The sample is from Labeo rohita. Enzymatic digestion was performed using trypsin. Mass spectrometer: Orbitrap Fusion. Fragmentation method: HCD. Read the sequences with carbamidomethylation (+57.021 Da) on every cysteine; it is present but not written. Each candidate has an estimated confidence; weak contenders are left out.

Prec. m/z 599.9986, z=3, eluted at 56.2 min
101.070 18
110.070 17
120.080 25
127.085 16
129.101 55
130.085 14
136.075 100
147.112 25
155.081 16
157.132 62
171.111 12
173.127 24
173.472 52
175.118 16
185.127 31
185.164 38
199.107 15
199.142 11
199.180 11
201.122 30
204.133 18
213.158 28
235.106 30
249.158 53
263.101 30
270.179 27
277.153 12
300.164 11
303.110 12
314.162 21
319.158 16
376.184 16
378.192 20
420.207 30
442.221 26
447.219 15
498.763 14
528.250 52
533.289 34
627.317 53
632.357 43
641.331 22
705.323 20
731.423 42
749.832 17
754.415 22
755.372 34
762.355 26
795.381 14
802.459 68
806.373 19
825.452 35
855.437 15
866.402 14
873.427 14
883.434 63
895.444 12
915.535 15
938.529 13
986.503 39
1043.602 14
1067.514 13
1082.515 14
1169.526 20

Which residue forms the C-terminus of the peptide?
Lysine [K].

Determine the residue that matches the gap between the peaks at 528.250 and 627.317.
The spacing comes out at 99.067. That corresponds to valine (V), residue mass 99.068.

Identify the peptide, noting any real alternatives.
  RDQQVQQIAVVITDGK: very strong

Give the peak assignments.
147.112 (y(1)), 204.133 (y(2)), 319.158 (y(3)), 420.207 (y(4)), 533.289 (y(5)), 632.357 (y(6)), 731.423 (y(7)), 802.459 (y(8)), 915.535 (y(9)), 1043.602 (y(10)), 528.250 (b(4)), 627.317 (b(5)), 314.162 (b(5)++), 755.372 (b(6)), 378.192 (b(6)++), 883.434 (b(7)), 442.221 (b(7)++), 498.763 (b(8)++), 129.101 (y(1)-H2O), 130.085 (y(1)-NH3), 866.402 (b(7)-NH3), 855.437 (a(7)), 270.179 (int AVV), 101.070 (Imm-Q)

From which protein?
Collagen alpha-6(VI) chain-like protein (ROHU_035255, A0A498LQS3), residues 686 to 701; number of other genes with the same peptide: 1.

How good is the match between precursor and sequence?
Theory gives m/z 599.9988; the error is then -0.3 ppm.